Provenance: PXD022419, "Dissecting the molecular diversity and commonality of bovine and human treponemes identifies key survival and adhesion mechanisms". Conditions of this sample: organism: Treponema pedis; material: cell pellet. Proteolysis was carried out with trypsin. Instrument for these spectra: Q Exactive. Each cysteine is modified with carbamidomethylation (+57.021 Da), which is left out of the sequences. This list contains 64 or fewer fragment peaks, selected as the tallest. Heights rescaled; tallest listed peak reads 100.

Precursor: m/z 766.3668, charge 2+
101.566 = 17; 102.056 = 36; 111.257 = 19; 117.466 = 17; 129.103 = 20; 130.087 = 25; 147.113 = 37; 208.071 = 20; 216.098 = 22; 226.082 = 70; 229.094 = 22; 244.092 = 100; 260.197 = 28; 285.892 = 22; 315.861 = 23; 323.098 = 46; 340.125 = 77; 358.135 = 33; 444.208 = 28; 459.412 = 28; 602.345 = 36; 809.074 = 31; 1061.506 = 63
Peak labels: y1 +K (147.11); y2 +L (260.20); y5 +ENV (602.35); y9 (1061.51); b2 +EN (244.09); b3 +N (358.14); y1-H2O (129.10); y1-NH3 (130.09); b2-H2O (226.08); b3-H2O (340.13); a1 (102.06); a2 (216.10); internal NN (229.09); internal TENV (444.21)
Sequence: ENNLDENTENVLK
Confidence: very high, 99%
Also possible: n/a
Modifications: none; Molecular formula: C62H102N18O27; Precursor error: +1.9 ppm; Bonds covered: 6 of 12; Source protein: Asparagine--tRNA ligase (asnC, S5ZWS3); Position in protein: 54-66; Measured neutral mass: 1530.719 Da